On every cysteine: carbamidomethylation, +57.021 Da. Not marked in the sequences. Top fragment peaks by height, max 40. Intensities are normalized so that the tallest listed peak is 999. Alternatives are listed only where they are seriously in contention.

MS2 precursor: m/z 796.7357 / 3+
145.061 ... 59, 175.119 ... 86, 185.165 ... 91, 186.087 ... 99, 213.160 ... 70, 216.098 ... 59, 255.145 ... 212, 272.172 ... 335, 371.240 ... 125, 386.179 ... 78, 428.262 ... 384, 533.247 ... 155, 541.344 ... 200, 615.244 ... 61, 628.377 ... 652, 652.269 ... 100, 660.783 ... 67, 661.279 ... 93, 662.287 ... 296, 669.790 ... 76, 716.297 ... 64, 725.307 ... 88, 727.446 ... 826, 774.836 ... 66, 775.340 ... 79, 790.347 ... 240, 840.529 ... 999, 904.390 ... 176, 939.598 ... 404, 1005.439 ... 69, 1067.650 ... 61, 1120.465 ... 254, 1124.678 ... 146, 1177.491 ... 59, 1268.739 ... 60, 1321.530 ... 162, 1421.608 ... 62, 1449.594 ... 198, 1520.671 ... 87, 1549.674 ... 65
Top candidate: NRDFEQNTDGSGQVIVSIGVPR
Certainty: confident, 99%
Other contenders: none
Cleavages seen: 19 of 21; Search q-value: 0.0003; Observed mass: 2387.185 Da
Ion assignments:
175.119  y1
272.172  y2
371.240  y3
428.262  y4
541.344  y5
628.377  y6
727.446  y7
840.529  y8
939.598  y9
1067.650  y10
1124.678  y11
1268.739  y13
386.179  b3
533.247  b4
662.287  b5
790.347  b6
904.390  b7
1005.439  b8
1120.465  b9
1177.491  b10
1321.530  b12
661.279  b12^2
1449.594  b13
725.307  b13^2
774.836  b14^2
255.145  y2-NH3
652.269  b12-H2O^2
716.297  b13-H2O^2
1421.608  a13
145.061  GS internal
185.165  VI-CO internal
186.087  GQ internal
213.160  VI internal
216.098  NT internal
775.340  b14^2+i

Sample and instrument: The proteins had been digested by trypsin. The measurements were made on Q Exactive.